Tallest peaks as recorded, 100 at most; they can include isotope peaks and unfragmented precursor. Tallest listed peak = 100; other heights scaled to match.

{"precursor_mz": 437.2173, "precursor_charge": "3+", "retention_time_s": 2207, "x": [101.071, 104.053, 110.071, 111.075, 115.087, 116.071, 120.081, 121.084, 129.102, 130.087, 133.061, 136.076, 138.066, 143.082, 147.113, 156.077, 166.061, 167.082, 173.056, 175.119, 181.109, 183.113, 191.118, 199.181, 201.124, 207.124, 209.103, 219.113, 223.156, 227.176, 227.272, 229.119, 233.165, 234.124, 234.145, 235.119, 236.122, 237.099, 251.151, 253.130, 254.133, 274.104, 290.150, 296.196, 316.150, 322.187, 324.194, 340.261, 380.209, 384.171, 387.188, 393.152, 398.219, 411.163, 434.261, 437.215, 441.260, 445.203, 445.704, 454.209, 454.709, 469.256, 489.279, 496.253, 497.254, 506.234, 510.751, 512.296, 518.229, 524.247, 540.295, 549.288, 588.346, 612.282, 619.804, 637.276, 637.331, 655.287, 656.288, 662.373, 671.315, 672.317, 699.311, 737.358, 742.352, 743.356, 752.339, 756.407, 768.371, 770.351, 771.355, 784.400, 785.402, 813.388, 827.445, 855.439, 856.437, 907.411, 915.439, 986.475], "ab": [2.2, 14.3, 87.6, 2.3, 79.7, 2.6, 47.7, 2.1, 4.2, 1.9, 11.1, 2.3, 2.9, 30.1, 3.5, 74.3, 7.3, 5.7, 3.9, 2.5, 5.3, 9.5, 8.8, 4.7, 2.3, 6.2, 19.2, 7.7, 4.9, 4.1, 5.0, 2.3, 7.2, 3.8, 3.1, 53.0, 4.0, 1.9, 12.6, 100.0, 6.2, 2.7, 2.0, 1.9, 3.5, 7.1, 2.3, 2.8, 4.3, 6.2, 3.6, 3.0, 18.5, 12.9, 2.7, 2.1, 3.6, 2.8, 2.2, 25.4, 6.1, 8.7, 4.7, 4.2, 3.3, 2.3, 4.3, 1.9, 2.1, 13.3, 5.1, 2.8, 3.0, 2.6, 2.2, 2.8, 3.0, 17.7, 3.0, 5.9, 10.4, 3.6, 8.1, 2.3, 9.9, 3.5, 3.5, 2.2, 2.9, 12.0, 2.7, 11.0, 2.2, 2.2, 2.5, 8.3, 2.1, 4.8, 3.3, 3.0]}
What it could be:
1) AAFLHASDIMPH | 0.99
Elemental formula: C59H88N16O16S
Theoretical neutral mass: 1308.6285 Da
Interpreted peaks: y(2) = 253.130, immonium H = 110.071, a(2) = 115.087, y(1) = 156.077, y(2)-H2O = 235.119, immonium F = 120.081, b(2) = 143.082, y(8) 2+ = 454.209, internal-HA = 209.103, internal-FLH = 398.219, immonium M = 104.053, internal-HASD = 411.163, internal-LH = 251.151, y(7) = 770.351, internal-AF-CO = 191.118, internal-AFLH = 469.256, y(6) = 699.311, internal-AF = 219.113, internal-LHA = 322.187, y(2) isotope = 254.133, y(3) = 384.171, y(8) 2+ isotope = 454.709, internal-HA-CO = 181.109, b(5) = 540.295, internal-LH-CO = 223.156, y(8) = 907.411, y(9) 2+ = 510.751, y(2)-H2O isotope = 236.122, internal-ASDI = 387.188, y(7)-H2O = 752.339, internal-SDI = 316.150, y(1)-H2O = 138.066, y(8)-H2O 2+ = 445.203, y(7) isotope = 771.355, internal-ASD = 274.104, y(5) = 612.282, internal-DI = 229.119, internal-DI-CO = 201.124, immonium H isotope = 111.075, y(8)-H2O 2+ isotope = 445.704, y(11) 2+ = 619.804, b(8) = 813.388, parent 3+ = 437.215, immonium F isotope = 121.084, b(3) = 290.150, a(5) = 512.296

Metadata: Digestion enzyme: trypsin. Precursor fragmentation: HCD.